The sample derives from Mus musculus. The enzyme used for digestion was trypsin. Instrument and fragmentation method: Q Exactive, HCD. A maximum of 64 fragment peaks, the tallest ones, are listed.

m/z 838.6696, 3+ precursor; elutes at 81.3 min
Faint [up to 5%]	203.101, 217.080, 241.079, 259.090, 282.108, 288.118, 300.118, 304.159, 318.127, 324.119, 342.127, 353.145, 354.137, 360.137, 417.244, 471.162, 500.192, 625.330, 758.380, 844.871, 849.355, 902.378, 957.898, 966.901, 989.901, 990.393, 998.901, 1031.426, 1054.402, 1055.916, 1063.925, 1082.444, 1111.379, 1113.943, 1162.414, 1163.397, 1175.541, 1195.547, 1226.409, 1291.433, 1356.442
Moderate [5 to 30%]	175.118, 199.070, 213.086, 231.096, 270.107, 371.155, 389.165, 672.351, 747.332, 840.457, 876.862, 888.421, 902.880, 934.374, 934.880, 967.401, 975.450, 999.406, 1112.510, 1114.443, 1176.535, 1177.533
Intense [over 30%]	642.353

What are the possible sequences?
1) ASETEEN[Deamidated]GSDSFM[Oxidation]HSMDPQLER - 98%

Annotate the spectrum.
175.118	y1
304.159	y2
417.244	y3
642.353	y5
888.421	y7
975.450	y8
1112.510	y9
747.332	y12^2
876.862	y15^2
934.374	y16^2
998.901	y17^2
1113.943	y19^2
288.118	b3
389.165	b4
625.330	y5-NH3
1195.547	y10-CH4SO
844.871	y15-CH4SO^2
902.378	y16-CH4SO^2
966.901	y17-CH4SO^2
989.901	y17-H2O^2
990.393	y17-NH3^2
270.107	b3-H2O
371.155	b4-H2O
500.192	b5-H2O
199.070	int SE-H2O
203.101	int ET-CO
213.086	int DP
217.080	int SE
231.096	int ET
241.079	int EE-H2O
259.090	int EE
300.118	int SET-H2O
318.127	int SET
342.127	int ETE-H2O
360.137	int ETE
471.162	int HSMD
934.880	y16^2 13C
999.406	y17^2 13C
1114.443	y19^2 13C

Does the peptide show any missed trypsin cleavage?
None were missed.

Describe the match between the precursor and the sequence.
The calculated value is m/z 838.6726, and the resulting error is -3.5 ppm.

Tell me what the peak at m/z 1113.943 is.
The peak at m/z 1113.943 is assigned to y19^2, which represents the last 19 residues (TEENGSDSFMHSMDPQLER), charge 2+.